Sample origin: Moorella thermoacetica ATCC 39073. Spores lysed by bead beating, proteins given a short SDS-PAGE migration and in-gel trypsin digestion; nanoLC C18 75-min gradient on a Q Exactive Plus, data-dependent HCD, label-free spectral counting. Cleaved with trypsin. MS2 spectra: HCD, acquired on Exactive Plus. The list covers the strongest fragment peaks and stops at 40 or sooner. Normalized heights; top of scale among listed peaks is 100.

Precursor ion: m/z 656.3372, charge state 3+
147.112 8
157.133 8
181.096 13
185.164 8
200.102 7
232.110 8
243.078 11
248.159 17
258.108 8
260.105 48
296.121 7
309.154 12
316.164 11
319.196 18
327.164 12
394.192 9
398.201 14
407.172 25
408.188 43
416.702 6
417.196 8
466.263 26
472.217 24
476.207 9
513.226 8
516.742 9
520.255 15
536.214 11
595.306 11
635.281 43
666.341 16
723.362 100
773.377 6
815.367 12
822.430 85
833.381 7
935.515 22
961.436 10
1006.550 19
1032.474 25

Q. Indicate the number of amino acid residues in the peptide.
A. It has 18 residues.

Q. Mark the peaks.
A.
723.362  y7
822.430  y8
260.105  b2
635.281  b5
466.263  y4
407.172  b3
1032.474  b9
935.515  y9
1006.550  y10
319.196  y3
248.159  y2
666.341  y6
520.255  b4
398.201  int. PTQA
309.154  int. PTQ-H2O
815.367  b7-H2O
327.164  int. PTQ
536.214  int. C[Carbamidomethyl]FID
595.306  y5
961.436  b8
258.108  int. GAE
232.110  a2
147.112  y1
833.381  b7
200.102  int. QA

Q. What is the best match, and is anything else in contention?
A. VC[Carbamidomethyl]FIDPTQAIVGAEFATK 99%

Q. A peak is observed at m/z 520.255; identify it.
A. You are looking at b4 at m/z 520.255, which corresponds to the first 4 residues (VCFI), charge 1+.

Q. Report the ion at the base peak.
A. m/z 723.362 is labelled y7, which refers to the last 7 residues (GAEFATK), charge 1+.

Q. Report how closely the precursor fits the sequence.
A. Theoretical m/z = 656.3363, thus error = +1.4 ppm.